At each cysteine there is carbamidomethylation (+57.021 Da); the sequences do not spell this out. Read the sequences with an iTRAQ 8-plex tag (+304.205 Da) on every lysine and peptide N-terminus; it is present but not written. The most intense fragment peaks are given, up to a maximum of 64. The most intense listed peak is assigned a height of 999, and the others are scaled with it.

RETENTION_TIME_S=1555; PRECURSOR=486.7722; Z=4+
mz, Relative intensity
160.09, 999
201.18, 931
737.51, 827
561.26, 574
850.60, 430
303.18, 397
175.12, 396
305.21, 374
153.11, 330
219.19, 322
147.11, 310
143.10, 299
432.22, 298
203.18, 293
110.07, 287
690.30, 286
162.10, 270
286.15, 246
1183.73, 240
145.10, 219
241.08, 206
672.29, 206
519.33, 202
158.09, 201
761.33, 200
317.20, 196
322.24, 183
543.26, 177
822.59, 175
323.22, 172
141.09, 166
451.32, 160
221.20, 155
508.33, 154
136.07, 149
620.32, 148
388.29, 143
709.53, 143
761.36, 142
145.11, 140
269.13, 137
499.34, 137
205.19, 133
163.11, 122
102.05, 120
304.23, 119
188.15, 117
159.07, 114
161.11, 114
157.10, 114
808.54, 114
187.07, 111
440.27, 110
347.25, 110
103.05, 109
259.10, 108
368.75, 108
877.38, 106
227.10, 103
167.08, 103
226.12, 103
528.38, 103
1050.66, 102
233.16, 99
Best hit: KLFADAEEEQR
Probability: 0.99
Elemental formula: C71[13C]14H138N22[15N]2O27
Theoretical neutral mass: 1943.0574 Da
Precursor error: +1.2 ppm
Cleavages seen: 9 of 10
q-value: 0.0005
Taxon: Mus musculus
What each peak is:
- 102.05: imm(E)
- 158.09: y_1-NH3
- 175.12: y_1
- 286.15: y_2-NH3
- 303.18: y_2
- 305.21: tag ion
- 432.22: y_3
- 499.34: b_3++
- 543.26: y_4-H2O
- 561.26: y_4
- 672.29: y_5-H2O
- 690.30: y_5
- 709.53: a_1
- 737.51: b_1
- 761.33: y_6
- 822.59: a_2
- 850.60: b_2
- 1183.73: b_5

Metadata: This one is from Mus musculus. Conditions of this sample: material: cultured fibroblast cells; time: 24 h treatment; medium: DMEM with 10% fetal bovine serum; mixed in run: normal NIH-3T3 and Ras-transformed NIH-3T3 cells treated with vehicle (DMSO), geldanamycin, PU-H71 or pochoxime A. Digestion enzyme: trypsin. MS used: TripleTOF 5600.